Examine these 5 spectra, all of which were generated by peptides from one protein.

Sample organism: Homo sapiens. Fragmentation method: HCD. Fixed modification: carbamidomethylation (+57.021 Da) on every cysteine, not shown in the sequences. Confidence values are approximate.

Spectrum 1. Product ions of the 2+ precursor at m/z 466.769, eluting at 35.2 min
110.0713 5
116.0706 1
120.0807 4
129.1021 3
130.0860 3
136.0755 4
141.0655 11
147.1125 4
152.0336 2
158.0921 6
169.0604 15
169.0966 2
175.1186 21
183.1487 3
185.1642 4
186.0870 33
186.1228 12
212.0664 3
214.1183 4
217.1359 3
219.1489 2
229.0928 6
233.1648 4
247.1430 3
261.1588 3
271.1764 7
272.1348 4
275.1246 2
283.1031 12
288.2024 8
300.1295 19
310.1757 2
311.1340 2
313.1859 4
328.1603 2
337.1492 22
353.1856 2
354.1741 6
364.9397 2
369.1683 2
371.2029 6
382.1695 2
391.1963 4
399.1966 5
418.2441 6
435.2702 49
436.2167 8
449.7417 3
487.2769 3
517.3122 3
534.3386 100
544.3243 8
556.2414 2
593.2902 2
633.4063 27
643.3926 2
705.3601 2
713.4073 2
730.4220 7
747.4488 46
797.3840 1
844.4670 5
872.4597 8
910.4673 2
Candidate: ANNVVFIR (prob. 0.99)
Ion assignments: 120.0807 imm F; 158.0921 a2; 169.0604 b2-NH3; 175.1186 y1; 186.0870 b2; 186.1228 int NV-CO; 214.1183 int NV; 219.1489 int VF-CO; 229.0928 int NN; 233.1648 int FI-CO; 247.1430 int VF; 261.1588 int FI; 271.1764 y2-NH3; 272.1348 a3; 283.1031 b3-NH3; 288.2024 y2; 300.1295 b3; 313.1859 int NVV; 328.1603 int NNV; 371.2029 a4; 382.1695 b4-NH3; 399.1966 b4; 418.2441 y3-NH3; 435.2702 y3; 517.3122 y4-NH3; 534.3386 y4; 633.4063 y5; 730.4220 y6-NH3; 747.4488 y6; 844.4670 y7-NH3
Likely interfering peptide: LVHHILQDMYK/3 at m/z 466.25, with 147.1125 y1; 310.1757 y2; 487.2769 b4; 556.2414 y4; 797.3840 y6; 910.4673 y7

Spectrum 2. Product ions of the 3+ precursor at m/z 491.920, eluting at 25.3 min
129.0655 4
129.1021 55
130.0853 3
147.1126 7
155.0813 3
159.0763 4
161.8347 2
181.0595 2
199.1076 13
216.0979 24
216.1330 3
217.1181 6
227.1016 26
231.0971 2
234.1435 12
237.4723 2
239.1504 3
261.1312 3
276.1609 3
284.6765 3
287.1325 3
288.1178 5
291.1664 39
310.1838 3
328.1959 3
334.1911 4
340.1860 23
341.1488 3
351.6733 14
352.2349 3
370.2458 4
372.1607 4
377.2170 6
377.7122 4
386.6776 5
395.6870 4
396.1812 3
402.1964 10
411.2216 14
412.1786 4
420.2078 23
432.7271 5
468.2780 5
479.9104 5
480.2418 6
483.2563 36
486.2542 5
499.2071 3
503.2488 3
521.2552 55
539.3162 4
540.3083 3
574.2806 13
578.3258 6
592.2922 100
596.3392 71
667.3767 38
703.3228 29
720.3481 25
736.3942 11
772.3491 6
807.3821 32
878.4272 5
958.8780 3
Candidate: GAKPELASQATEGSK (prob. 0.90)
Ion assignments: 129.0655 b2; 129.1021 y1-H2O; 130.0853 y1-NH3; 147.1126 y1; 159.0763 int AS; 199.1076 int PE-CO; 216.0979 int SQ; 216.1330 y2-H2O; 217.1181 y2-NH3; 227.1016 int PE; 231.0971 int TE; 234.1435 y2; 239.1504 b3-H2O; 261.1312 y5²⁺; 287.1325 int ASQ; 288.1178 int TEG; 291.1664 y3; 334.1911 b7²⁺; 340.1860 int PEL; 351.6733 y7-H2O²⁺; 402.1964 y4-H2O; 411.2216 int PELA; 420.2078 y4; 432.7271 b9-H2O²⁺; 468.2780 int KPEL; 483.2563 b5; 503.2488 y5-H2O; 521.2552 y5; 574.2806 y6-H2O; 578.3258 b6-H2O; 592.2922 y6; 596.3392 b6; 667.3767 b7; 703.3228 y7-NH3; 720.3481 y7; 736.3942 b8-H2O; 807.3821 y8; 878.4272 y9

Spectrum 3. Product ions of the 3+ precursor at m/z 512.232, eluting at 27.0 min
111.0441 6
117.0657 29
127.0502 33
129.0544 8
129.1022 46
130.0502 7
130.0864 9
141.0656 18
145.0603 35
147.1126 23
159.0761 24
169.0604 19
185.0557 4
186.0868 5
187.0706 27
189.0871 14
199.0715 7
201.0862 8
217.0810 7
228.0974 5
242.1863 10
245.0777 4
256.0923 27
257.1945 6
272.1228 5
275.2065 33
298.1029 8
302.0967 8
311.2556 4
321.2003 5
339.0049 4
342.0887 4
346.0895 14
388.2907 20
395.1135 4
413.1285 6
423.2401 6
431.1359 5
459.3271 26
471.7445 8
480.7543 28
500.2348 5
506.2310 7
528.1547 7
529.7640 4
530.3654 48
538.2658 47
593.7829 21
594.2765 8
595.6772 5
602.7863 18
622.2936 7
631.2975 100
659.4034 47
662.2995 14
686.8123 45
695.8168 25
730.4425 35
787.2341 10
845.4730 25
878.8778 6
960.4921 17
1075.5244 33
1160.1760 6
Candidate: GSEGEDDDAEAALKK (prob. 0.99)
Ion assignments: 117.0657 a2; 127.0502 b2-H2O; 129.1022 y1-H2O; 130.0864 y1-NH3; 145.0603 b2; 147.1126 y1; 159.0761 int EG-CO; 169.0604 int EG-H2O; 187.0706 int EG; 189.0871 int SE-CO; 199.0715 int SE-H2O; 201.0862 int AE; 217.0810 int SE; 242.1863 int LK; 245.0777 int ED; 256.0923 b3-H2O; 257.1945 y2-H2O; 272.1228 int AEA; 275.2065 y2; 302.0967 int GED; 321.2003 y6-H2O²⁺; 346.0895 int DDD; 388.2907 y3; 423.2401 y8²⁺; 459.3271 y4; 471.7445 y9-H2O²⁺; 480.7543 y9²⁺; 506.2310 precursor-H2O³⁺; 530.3654 y5; 538.2658 y10²⁺; 593.7829 y11-H2O²⁺; 594.2765 y11-NH3²⁺; 602.7863 y11²⁺; 622.2936 y12-H2O²⁺; 631.2975 y12²⁺; 659.4034 y6; 686.8123 y13-H2O²⁺; 695.8168 y13²⁺; 730.4425 y7; 787.2341 b8-H2O; 845.4730 y8; 960.4921 y9; 1075.5244 y10

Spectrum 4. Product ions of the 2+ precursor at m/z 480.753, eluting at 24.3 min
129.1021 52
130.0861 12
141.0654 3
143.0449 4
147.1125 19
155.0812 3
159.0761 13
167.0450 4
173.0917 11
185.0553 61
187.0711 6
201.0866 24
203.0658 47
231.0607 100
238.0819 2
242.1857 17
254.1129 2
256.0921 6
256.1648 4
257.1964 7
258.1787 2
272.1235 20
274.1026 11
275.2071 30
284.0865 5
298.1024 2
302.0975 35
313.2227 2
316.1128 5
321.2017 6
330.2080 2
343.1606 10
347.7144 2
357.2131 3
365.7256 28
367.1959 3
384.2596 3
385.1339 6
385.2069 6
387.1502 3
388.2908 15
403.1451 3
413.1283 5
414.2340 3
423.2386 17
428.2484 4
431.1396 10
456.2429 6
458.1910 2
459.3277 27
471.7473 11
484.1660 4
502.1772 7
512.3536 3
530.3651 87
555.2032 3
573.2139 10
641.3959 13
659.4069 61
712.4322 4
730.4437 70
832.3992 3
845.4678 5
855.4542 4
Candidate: DDAEAALKK (prob. 0.99)
Ion assignments: 129.1021 y1-H2O; 130.0861 y1-NH3; 147.1125 y1; 159.0761 int DA-CO; 173.0917 int AE-CO; 187.0711 int DA; 201.0866 int AE; 203.0658 a2; 231.0607 b2; 242.1857 int LK; 254.1129 int AEA-H2O; 256.1648 int AAL; 257.1964 y2-H2O; 258.1787 y2-NH3; 272.1235 int AEA; 274.1026 a3; 275.2071 y2; 284.0865 b3-H2O; 298.1024 int DAE-H2O; 302.0975 b3; 313.2227 int ALK; 316.1128 int DAE; 321.2017 y6-H2O²⁺; 330.2080 y6²⁺; 343.1606 int AEAA; 357.2131 y7-NH3²⁺; 365.7256 y7²⁺; 384.2596 int AALK; 385.2069 int EAAL; 387.1502 int DAEA; 388.2908 y3; 403.1451 a4; 413.1283 b4-H2O; 414.2340 y8-H2O²⁺; 423.2386 y8²⁺; 431.1396 b4; 459.3277 y4; 471.7473 precursor-H2O²⁺; 484.1660 b5-H2O; 502.1772 b5; 530.3651 y5; 555.2032 b6-H2O; 573.2139 b6; 641.3959 y6-H2O; 659.4069 y6; 712.4322 y7-H2O; 730.4437 y7; 845.4678 y8

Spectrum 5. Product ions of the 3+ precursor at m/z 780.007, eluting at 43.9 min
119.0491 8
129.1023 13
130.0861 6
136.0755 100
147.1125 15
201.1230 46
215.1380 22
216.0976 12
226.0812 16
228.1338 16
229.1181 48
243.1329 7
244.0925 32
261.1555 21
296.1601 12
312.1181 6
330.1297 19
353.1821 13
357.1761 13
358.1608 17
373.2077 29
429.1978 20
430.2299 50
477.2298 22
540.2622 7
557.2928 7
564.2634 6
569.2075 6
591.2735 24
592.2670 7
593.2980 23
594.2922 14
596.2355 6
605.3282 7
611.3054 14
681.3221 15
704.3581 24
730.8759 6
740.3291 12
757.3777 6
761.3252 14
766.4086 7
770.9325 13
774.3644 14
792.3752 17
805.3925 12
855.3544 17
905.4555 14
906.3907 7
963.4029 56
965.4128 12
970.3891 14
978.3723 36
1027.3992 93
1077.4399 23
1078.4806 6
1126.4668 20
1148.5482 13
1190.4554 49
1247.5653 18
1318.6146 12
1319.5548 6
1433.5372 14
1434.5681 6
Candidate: VEEAYSLLNEYGDDM[Oxidation]YGPEK (prob. 0.99)
Ion assignments: 129.1023 y1-H2O; 130.0861 y1-NH3; 136.0755 imm Y; 147.1125 y1; 201.1230 a2; 216.0976 int NE-CO; 226.0812 int NE-H2O; 228.1338 int LN; 229.1181 b2; 244.0925 int NE; 312.1181 int EEA-H2O; 330.1297 int EEA; 357.1761 int LNE; 358.1608 b3; 373.2077 y3; 429.1978 b4; 430.2299 y4; 564.2634 a5; 592.2670 b5; 593.2980 y5; 740.3291 y6; 774.3644 b7-H2O; 792.3752 b7; 855.3544 y7; 905.4555 b8; 963.4029 y9-CH4SO; 970.3891 y8; 1027.3992 y9; 1126.4668 y10-CH4SO; 1148.5482 b10; 1190.4554 y10; 1433.5372 y12

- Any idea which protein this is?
  THUMP domain-containing protein 1 (THUMPD1, Q9NXG2).

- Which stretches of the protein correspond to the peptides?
  VEEAYSLLNEYGDDMYGPEK (58-77), GSEGEDDDAEAALKK (87-101), DDAEAALKK (93-101), ANNVVFIR (124-131), GAKPELASQATEGSK (332-346).

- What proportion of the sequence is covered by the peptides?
  Out of 353 residues, 58; that is 16%.